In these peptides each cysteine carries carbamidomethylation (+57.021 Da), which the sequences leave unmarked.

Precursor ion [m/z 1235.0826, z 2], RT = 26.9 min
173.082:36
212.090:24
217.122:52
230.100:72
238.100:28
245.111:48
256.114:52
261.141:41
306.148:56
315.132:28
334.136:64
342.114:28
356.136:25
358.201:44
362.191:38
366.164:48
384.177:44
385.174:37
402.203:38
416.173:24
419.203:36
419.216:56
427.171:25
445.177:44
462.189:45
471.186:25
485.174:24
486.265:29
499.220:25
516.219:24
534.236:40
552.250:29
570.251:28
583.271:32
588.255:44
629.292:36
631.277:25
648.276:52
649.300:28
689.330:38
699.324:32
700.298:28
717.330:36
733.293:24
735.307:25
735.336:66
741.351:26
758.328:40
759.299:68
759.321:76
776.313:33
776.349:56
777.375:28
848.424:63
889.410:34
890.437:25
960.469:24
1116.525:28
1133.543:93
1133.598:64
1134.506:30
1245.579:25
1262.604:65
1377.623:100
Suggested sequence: ATTQWFILMDEPFIQNDGSQK
Certainty: 99%
Mods: none; Intensity explained: 45%; Bond coverage: 13 of 20; Protein: Isoleucine--tRNA ligase (ileS, P56456); Position in protein: 412-432; Neutral mass: 2468.151 Da
Matched peaks: {"y3+ +SQK": 362.19, "y4+ +G": 419.22, "y5+ +D": 534.24, "y6+ +N": 648.28, "y7+ +Q": 776.35, "y8+ +I": 889.41, "y10+ +PF": 1133.54, "y11+ +E": 1262.60, "y12+ +D": 1377.62, "y12++": 689.33, "b4+": 402.20, "b5+ +W": 588.26, "b6+ +F": 735.34, "b7+ +I": 848.42, "y5-H2O+": 516.22, "y6-NH3+": 631.28, "y7-H2O+": 758.33, "y7-NH3+": 759.32, "y10-NH3+": 1116.53, "y11-NH3+": 1245.58, "b4-H2O+": 384.18, "b4-NH3+": 385.17, "b5-H2O+": 570.25, "b6-H2O+": 717.33, "internal PFIQ": 486.27}

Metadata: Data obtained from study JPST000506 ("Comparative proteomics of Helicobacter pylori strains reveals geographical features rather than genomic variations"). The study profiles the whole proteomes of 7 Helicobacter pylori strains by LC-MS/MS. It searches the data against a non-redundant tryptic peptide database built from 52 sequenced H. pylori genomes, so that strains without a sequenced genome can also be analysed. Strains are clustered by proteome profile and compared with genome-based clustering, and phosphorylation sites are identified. Sample details: organism: Helicobacter pylori. The protein sample was treated with trypsin for digestion.